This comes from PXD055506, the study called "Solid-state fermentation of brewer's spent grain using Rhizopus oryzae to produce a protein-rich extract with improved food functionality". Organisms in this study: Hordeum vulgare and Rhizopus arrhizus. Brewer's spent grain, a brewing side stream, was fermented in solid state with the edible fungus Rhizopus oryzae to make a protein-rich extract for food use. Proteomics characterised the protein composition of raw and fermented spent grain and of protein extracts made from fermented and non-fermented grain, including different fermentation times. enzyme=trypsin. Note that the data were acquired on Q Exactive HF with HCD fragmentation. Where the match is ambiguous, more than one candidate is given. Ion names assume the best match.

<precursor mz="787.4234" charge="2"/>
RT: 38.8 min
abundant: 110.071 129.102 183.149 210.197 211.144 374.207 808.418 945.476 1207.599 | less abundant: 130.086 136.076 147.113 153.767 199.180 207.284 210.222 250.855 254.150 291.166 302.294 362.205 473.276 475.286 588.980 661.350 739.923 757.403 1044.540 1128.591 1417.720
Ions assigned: 110.071 is imm H; 129.102 is a2; 130.086 is y1-NH3; 136.076 is imm Y; 147.113 is y1; 183.149 is int PL-CO; 211.144 is int PL; 254.150 is b3; 291.166 is y3; 362.205 is y4; 374.207 is int PLY; 473.276 is int VPLY; 475.286 is y5; 661.350 is y7; 757.403 is int PLYVHF; 808.418 is y8; 945.476 is y9; 1044.540 is y10; 1207.599 is y11
Putative IDs:
#1 GVPLYVHFADLAGSK: near certain, 99%
Error: +1.4 ppm
Intensity explained: 79%
Backbone bonds with an ion: 10 of 14
Precursor neutral mass: 1572.832 Da